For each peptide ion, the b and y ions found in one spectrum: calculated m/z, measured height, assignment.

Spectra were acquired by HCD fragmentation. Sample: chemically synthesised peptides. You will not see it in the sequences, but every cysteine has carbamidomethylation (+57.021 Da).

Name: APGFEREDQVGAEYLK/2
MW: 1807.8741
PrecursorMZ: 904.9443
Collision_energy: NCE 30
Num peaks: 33
147.113 47 y1
169.097 6 b2
260.197 47 y2
423.260 44 y3
502.230 6 b5
515.733 16 b9^2
552.303 19 y4
565.267 16 b10^2
593.778 38 b11^2
623.340 9 y5
629.297 34 b12^2
654.333 3 y11^2
680.361 31 y6
693.818 100 b13^2
775.350 25 b14^2
779.430 9 y7
787.373 6 b7
792.389 3 y13^2
820.899 22 y14^2
831.892 9 b15^2
869.426 28 y15^2
902.400 56 b8
907.488 12 y8
1022.515 3 y9
1030.459 28 b9
1129.527 34 b10
1186.549 19 b11
1257.586 25 b12
1307.659 3 y11
1386.628 78 b13
1549.692 41 b14
1640.792 6 y14
1662.776 19 b15

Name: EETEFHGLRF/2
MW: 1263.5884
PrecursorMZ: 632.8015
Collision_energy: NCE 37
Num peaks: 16
166.086 17 y1
259.092 40 b2
315.180 30 y5^2
322.187 10 y2
360.140 5 b3
388.714 11 y6^2
435.271 6 y3
489.183 4 b4
492.293 78 y4
503.759 6 y8^2
550.262 7 b9^2
629.352 100 y5
776.420 63 y6
905.463 29 y7
1006.510 39 y8
1135.553 4 y9

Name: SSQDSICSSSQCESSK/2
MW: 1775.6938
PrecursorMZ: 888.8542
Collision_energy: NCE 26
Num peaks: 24
147.113 1 y1
175.071 1 b2
234.145 6 y2
303.130 3 b3
321.177 14 y3
418.157 17 b4
450.219 7 y4
505.189 14 b5
610.250 18 y5
618.273 12 b6
738.309 9 y6
778.304 6 b7
801.822 18 y14^2
825.341 22 y7
845.338 2 y15^2
865.336 3 b8
912.373 24 y8
999.405 48 y9
1039.400 1 b10
1159.435 100 y10
1272.520 20 y11
1327.489 1 b12
1359.552 15 y12
1474.578 10 y13

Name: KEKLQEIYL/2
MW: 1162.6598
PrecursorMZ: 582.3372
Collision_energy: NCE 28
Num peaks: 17
132.102 13 y1
250.166 7 b4^2
258.145 4 b2
295.165 98 y2
378.716 5 b6^2
386.240 6 b3
408.249 2 y3
435.258 26 b7^2
499.324 5 b4
516.790 35 b8^2
627.382 9 b5
665.350 1 y5
756.425 23 b6
869.509 100 b7
906.529 3 y7
1032.572 19 b8
1035.572 5 y8

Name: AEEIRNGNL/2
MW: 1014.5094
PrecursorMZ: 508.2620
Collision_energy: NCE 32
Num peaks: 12
132.102 12 y1
201.087 63 b2
246.145 3 y2
330.130 15 b3
573.310 31 y5
599.315 9 b5
686.394 41 y6
713.358 4 b6
770.379 10 b7
815.437 100 y7
884.422 23 b8
944.480 7 y8

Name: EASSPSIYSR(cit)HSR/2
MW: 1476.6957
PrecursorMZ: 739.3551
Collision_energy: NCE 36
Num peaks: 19
175.119 17 y1
201.087 43 b2
262.151 28 y2
288.119 12 b3
375.151 3 b4
399.210 93 y3
403.699 3 y6^2
460.241 7 y7^2
503.757 7 y8^2
552.283 35 y9^2
556.295 8 y4
595.799 4 y10^2
643.327 48 y5
806.390 100 y6
919.474 29 y7
1006.506 43 y8
1103.559 93 y9
1190.591 10 y10
1277.623 16 y11

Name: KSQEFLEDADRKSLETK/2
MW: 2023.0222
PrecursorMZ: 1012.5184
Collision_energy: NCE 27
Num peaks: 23
248.160 6 y2
377.203 8 y3
473.235 4 b4
490.287 5 y4
577.319 7 y5
620.304 5 b5
705.414 4 y6
733.388 8 b6
824.420 8 b14^2
861.515 25 y7
862.430 4 b7
888.942 52 b15^2
904.955 13 y15^2
939.466 45 b16^2
948.471 100 y16^2
977.457 22 b8
1047.579 22 y9
1162.606 10 y10
1163.521 25 b10
1291.649 9 y11
1404.733 5 y12
1447.718 6 b12
1551.801 7 y13

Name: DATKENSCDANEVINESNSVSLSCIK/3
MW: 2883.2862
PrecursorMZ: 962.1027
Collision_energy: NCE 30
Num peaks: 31
147.113 13 y1
187.071 9 b2
260.197 9 y2
288.119 3 b3
416.214 3 b4
420.228 21 y3
507.260 49 y4
511.198 2 b9^2
545.257 9 b5
546.717 5 b10^2
603.738 15 b11^2
620.344 15 y5
659.299 14 b6
668.260 100 b12^2
707.376 74 y6
717.794 9 b13^2
746.332 8 b7
806.444 24 y7
893.476 32 y8
895.879 7 b16^2
906.362 9 b8
1007.519 26 y9
1021.389 17 b9
1092.426 17 b10
1094.551 52 y10
1223.594 18 y11
1335.512 25 b12
1337.637 51 y12
1434.580 17 b13
1450.721 30 y13
1547.664 7 b14

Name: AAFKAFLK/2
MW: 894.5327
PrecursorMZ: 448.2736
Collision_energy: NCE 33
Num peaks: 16
143.081 41 b2
147.113 83 y1
260.197 35 y2
290.150 8 b3
303.702 8 y5^2
377.237 59 y6^2
407.265 31 y3
412.755 53 y7^2
418.245 17 b4
478.302 100 y4
489.282 27 b5
606.397 88 y5
636.350 34 b6
749.434 8 b7
753.466 86 y6
824.503 20 y7

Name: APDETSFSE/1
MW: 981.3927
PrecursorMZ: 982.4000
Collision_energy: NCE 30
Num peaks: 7
169.097 34 b2
284.124 63 b3
413.167 100 b4
514.214 91 b5
601.246 49 b6
748.315 28 b7
911.363 39 y8

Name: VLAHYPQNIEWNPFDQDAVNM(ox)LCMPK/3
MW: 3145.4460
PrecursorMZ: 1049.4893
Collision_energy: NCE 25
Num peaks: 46
147.113 5 y1
213.160 2 b2
244.166 56 y2
375.206 23 y3
421.256 3 b4
462.240 6 b8^2
518.782 5 b9^2
535.237 16 y4
583.304 11 b10^2
584.319 18 b5
648.321 14 y5
661.799 5 y11^2
676.343 14 b11^2
733.365 19 b12^2
781.891 7 b13^2
792.846 2 y13^2
795.356 6 y6
809.430 4 b7
841.373 100 y14^2
855.425 4 b14^2
898.394 23 y15^2
909.399 55 y7
912.939 8 b15^2
923.473 10 b8
976.968 7 b16^2
991.434 7 y16^2
1008.468 32 y8
1034.482 9 b17^2
1036.557 31 b9
1070.000 16 b18^2
1079.505 25 y9
1119.534 10 b19^2
1165.600 48 b10
1176.556 3 b20^2
1194.532 24 y10
1250.073 8 b21^2
1306.616 4 b22^2
1322.590 15 y11
1351.679 29 b11
1437.617 16 y12
1452.151 4 b24^2
1465.722 74 b12
1584.686 5 y13
1681.738 26 y14
1795.781 7 y15
1824.870 3 b15